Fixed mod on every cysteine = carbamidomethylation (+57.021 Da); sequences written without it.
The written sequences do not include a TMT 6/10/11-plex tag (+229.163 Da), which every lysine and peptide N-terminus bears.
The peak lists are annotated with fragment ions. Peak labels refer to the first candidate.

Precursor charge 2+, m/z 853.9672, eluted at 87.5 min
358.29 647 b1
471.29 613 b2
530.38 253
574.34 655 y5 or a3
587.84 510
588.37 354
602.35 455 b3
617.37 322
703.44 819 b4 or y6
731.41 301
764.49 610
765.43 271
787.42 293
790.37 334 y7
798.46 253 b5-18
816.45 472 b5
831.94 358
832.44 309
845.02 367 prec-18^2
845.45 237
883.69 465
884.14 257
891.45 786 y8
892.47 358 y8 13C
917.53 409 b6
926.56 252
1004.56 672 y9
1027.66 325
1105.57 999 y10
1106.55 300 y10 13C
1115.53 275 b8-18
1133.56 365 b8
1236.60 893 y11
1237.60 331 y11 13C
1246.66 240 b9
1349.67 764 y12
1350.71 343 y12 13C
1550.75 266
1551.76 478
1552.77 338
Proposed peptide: QLMTLTSELSQAR
Est. probability: 0.99
Mods: only the fixed ones | Monoisotopic mass: 1705.9236 Da | Error: -2.2 ppm | Backbone bonds with an ion: 8 of 12 | Protein match: Ezrin (EZR, P31976) | Location: 525-537

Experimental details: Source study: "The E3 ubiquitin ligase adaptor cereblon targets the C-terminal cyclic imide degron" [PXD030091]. Organisms in this study: Homo sapiens and Bos taurus. Sample details: material: eye lens; extract: tryptic peptides, high-pH reversed-phase fraction; fraction: 4. The proteins underwent trypsin digestion. Which instrument and fragmentation? Orbitrap Fusion Lumos and CID. Expect fragment mass errors of up to 0.5 m/z.